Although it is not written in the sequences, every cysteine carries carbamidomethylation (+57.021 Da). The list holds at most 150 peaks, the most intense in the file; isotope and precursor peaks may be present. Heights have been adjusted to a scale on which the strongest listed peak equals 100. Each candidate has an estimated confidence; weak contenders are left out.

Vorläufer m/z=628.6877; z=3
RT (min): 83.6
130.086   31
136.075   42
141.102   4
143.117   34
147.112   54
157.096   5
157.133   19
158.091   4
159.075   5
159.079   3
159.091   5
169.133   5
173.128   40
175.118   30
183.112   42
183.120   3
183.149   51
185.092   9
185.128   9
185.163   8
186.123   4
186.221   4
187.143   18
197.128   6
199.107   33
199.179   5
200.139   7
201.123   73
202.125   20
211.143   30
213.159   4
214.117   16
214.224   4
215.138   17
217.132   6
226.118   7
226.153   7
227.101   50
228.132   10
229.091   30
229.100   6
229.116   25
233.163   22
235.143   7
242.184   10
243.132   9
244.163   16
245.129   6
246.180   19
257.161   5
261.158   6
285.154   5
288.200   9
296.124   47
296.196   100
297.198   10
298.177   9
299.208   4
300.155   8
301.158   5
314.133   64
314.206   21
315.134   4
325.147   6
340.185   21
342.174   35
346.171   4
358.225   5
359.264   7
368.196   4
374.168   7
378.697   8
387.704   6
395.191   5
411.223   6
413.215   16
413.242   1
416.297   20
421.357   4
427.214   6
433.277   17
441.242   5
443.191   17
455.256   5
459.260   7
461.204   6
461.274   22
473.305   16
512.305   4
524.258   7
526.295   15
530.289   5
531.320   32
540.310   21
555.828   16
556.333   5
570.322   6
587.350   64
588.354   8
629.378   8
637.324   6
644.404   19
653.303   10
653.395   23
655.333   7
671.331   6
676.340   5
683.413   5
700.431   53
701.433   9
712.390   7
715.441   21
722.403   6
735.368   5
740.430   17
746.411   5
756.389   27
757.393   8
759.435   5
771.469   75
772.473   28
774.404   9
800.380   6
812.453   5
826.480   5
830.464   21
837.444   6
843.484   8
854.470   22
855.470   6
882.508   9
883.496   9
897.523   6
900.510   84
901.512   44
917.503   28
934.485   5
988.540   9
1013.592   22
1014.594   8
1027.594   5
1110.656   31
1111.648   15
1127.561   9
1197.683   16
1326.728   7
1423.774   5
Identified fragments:
147.112  y(1) +K
246.180  y(2) +V
359.264  y(3) +I
473.305  y(4) +N
587.350  y(5) +N
700.431  y(6) +L
771.469  y(7) +A
900.510  y(8) +E
1013.592  y(9) +L
1110.656  y(10) +P
555.828  y(10) 2+
1197.683  y(11) +S
1326.728  y(12) +E
1423.774  y(13) +P
712.390  y(13) 2+
201.123  b(2) +VT
314.206  b(3) +I
461.274  b(4) +F
774.404  b(7) +PES
130.086  y(1)-NH3
570.322  y(5)-NH3
683.413  y(6)-NH3
882.508  y(8)-H2O
183.112  b(2)-H2O
296.196  b(3)-H2O
756.389  b(7)-H2O
173.128  a(2)
433.277  a(4)
746.411  a(7)
157.096  int(SP-CO)
157.133  int(AL-CO)
183.149  int(PL-CO)
185.092  int(SP)
185.128  int(AL)
185.163  int(IV-CO)
187.143  int(TI-CO)
197.128  int(TI-H2O)
199.107  int(PE-CO)
200.139  int(LN-CO)
211.143  int(PL)
213.159  int(IV)
215.138  int(TI)
217.132  int(FP-CO)
227.101  int(PE)
228.132  int(LN)
229.091  int(NN)
233.163  int(IF-CO)
243.132  int(LE)
245.129  int(FP)
261.158  int(IF)
296.124  int(PES-H2O)
298.177  int(SPL)
314.133  int(PES)
340.185  int(PLE)
342.174  int(LNN)
374.168  int(FPE)
411.223  int(PLEA)
413.215  int(ALNN)
427.214  int(ESPL)
441.242  int(NNIV)
455.256  int(LNNI)
459.260  int(TIFP)
461.204  int(FPES)
202.125  b(2) isotope
297.198  b(3)-H2O isotope
315.134  int(PES) isotope
556.333  y(10) 2+ isotope
588.354  y(5) isotope
701.433  y(6) isotope
757.393  b(7)-H2O isotope
772.473  y(7) isotope
901.512  y(8) isotope
1014.594  y(9) isotope
Proposed peptides:
  VTIFPESPLEALNNIVK (prob. 99%)
Modifications: none | Explained intensity: 68% | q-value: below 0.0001 | Source protein: Uncharacterized protein (PTTT1_LOCUS11641, A0A8J9SRN8) | Position in protein: 107-123 | Species: Phaeodactylum tricornutum | Measured neutral mass: 1883.041 Da | Order not fixed by the main ion series: V1-T2

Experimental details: Species: Phaeodactylum tricornutum. Recorded for this sample: material: cells. Proteins were digested with trypsin. Instrument used: Q Exactive Plus.